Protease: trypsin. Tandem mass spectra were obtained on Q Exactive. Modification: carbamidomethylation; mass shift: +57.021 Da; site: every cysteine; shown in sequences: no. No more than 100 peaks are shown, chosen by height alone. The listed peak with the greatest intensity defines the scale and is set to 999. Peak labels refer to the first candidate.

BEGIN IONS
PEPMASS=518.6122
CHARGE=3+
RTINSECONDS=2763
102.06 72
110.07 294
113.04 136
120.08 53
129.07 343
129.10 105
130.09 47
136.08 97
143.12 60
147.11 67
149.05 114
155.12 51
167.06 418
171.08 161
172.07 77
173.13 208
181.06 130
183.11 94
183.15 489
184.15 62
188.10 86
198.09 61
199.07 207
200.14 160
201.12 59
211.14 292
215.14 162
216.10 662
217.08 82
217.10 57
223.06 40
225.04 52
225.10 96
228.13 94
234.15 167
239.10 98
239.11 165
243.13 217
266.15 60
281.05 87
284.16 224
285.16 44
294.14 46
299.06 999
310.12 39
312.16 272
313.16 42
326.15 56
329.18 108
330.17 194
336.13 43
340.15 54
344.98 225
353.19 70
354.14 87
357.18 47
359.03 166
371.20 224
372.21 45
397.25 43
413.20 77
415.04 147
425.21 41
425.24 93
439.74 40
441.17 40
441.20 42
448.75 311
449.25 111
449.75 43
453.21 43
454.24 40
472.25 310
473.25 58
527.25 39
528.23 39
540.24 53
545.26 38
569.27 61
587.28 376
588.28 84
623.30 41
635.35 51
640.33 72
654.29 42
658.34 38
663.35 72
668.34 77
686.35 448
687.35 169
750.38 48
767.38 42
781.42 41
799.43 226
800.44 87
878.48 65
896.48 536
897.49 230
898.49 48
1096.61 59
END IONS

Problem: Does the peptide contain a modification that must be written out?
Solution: No, none.

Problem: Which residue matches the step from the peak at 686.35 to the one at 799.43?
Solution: Here the gap is 113.08, a match for leucine or isoleucine (L/I) with its residue mass of 113.08.

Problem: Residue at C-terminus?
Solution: Lysine, i.e. K.

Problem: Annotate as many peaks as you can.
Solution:
y1 147.11
y2 234.15
y3 371.20
y4 472.25
y5 587.28
y5^2+ 294.14
y6 686.35
y7 799.43
y8 896.48
y8^2+ 448.75
y10 1096.61
b2 216.10
b3 329.18
b5 545.26
b6 658.34
y1-H2O 129.10
y1-NH3 130.09
y3-H2O 353.19
y4-H2O 454.24
y5-H2O 569.27
y6-H2O 668.34
y7-H2O 781.42
y8-H2O 878.48
y8-H2O^2+ 439.74
b2-H2O 198.09
b2-NH3 199.07
b3-NH3 312.16
b4-NH3 441.20
b5-H2O 527.25
b5-NH3 528.23
b6-H2O 640.33
a2 188.10
int(SL-CO) 173.13
int(SL-H2O) 183.11
int(LP-CO) 183.15
int(NL-CO) 200.14
int(SL) 201.12
int(LP) 211.14
int(LE-CO) 215.14
int(ES) 217.08
int(HS) 225.10
int(NL) 228.13
int(TH) 239.11
int(LE) 243.13
int(THS) 326.15
int(LES) 330.17
int(DTH-H2O) 336.13
int(DTH) 354.14
int(NLE) 357.18
int(PLVD) 425.24
int(DTHS) 441.17
int(VDTH) 453.21
int(PLVDTH) 663.35
Imm-E 102.06
Imm-H 110.07
int(LP-CO) iso1 184.15
b2 iso1 217.10
b3-NH3 iso1 313.16
y3 iso1 372.21
y8^2+ iso1 449.25
y8^2+ iso2 449.75
y4 iso1 473.25
y5 iso1 588.28
y6 iso1 687.35
y7 iso1 800.44
y8 iso1 897.49
y8 iso2 898.49

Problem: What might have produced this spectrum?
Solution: TNLESLPLVDTHSK
Estimated confidence: 99%

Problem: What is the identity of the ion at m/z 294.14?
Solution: mz=294.14; ion=y5^2+; description=the last 5 residues (DTHSK), charge 2+

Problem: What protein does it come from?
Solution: Vimentin (VIM, F7B5C4), residues 426 to 439 (shared; other genes: 1).

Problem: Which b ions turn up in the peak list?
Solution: b2, b3, b5 and b6.

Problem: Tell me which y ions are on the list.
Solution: y1, y2, y3, y4, y5, y6, y7, y8 and y10.